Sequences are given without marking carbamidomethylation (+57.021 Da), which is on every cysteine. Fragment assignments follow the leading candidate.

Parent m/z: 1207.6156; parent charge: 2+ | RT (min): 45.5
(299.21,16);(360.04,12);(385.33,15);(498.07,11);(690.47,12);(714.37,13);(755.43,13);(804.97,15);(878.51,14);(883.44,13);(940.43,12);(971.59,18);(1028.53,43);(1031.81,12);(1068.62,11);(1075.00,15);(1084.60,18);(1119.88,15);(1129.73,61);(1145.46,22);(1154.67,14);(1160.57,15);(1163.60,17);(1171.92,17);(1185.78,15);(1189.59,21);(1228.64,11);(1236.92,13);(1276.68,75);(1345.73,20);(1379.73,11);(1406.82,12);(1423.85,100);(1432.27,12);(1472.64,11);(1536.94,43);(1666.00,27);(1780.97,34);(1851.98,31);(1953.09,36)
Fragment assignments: y3 +PIR = 385.33 | y6 +EVT = 714.37 | y9 +SAV = 971.59 | y10 +G = 1028.53 | y11 +T = 1129.73 | y12 +F = 1276.68 | y13 +F = 1423.85 | y14 +L = 1536.94 | y15 +E = 1666.00 | y16 +D = 1780.97 | y17 +A = 1851.98 | y18 +T = 1953.09 | b3 +GQL = 299.21 | b8 = 878.51 | y13-NH3 = 1406.82
Best hit: GQLYTADELFFTGSAVEVTPIR, firm
Molecular formula: C110H168N26O35; Theoretical neutral mass: 2413.2165 Da; Error: +0.0 ppm; Share of listed intensity explained: 60%; Bonds covered: 13 of 21; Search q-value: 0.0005; Order not fixed by the main ion series: G1-L3, S14-V16, E17-T19, P20-R22

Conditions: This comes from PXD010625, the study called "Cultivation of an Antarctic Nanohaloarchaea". Conditions of this sample: run type: fraction series; organism: Candidatus Nanohaloarchaeum antarcticus with Halorubrum lacusprofundi (enrichment co-culture); material: cells (whole cell protein extract); extract: SDS-PAGE gel slice, in-gel trypsin digest; fraction: gel slice below 52 kDa. Digestion protease: trypsin. Source instrument: Orbitrap Fusion Lumos. The fragment scans are low resolution (about ±0.5 m/z).